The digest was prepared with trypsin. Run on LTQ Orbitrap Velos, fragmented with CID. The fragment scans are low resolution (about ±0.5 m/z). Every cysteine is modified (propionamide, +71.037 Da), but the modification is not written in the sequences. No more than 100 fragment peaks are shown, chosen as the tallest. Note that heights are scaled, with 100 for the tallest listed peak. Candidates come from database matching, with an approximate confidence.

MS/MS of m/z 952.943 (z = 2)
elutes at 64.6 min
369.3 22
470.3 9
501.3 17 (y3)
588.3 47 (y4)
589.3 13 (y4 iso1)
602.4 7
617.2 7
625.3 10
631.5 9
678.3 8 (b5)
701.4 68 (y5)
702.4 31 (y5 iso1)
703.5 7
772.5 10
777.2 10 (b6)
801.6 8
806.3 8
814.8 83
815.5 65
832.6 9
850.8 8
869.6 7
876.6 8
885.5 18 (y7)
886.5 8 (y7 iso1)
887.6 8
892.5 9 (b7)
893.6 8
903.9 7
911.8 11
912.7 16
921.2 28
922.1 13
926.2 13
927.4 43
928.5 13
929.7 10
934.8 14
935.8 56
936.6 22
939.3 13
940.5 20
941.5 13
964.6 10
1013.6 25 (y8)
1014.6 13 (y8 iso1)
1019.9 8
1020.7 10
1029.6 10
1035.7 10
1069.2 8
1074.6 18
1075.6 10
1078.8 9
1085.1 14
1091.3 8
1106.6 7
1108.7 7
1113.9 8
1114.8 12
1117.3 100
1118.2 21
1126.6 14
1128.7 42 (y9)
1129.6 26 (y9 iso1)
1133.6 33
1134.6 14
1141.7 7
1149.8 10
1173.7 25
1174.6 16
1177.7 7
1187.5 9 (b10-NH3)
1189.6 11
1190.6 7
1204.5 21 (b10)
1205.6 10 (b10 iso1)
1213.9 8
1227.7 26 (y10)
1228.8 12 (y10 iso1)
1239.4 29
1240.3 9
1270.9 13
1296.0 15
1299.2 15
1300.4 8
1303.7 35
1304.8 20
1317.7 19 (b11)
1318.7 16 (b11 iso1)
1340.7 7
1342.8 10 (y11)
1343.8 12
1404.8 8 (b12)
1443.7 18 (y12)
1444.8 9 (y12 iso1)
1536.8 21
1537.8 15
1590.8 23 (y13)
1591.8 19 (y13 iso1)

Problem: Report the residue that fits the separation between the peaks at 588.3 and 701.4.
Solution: Peak-to-peak difference 113.1; matches leucine or isoleucine (L/I), residue mass 113.1.

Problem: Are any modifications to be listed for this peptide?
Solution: Yes. Reportable: oxidation on M3.

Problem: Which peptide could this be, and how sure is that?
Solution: WQM[Oxidation]TDVDQAILSYYR
Estimated confidence: almost certain, 99%
Other contenders: -

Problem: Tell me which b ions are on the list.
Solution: b5, b6, b7, b10, b11 and b12.

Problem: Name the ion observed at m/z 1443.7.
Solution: The signal at m/z 1443.7 is annotated y12: the last 12 residues (TDVDQAILSYYR), charge 1+.

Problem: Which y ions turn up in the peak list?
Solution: y3, y4, y5, y7, y8, y9, y10, y11, y12 and y13.

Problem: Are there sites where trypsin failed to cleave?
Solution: None present.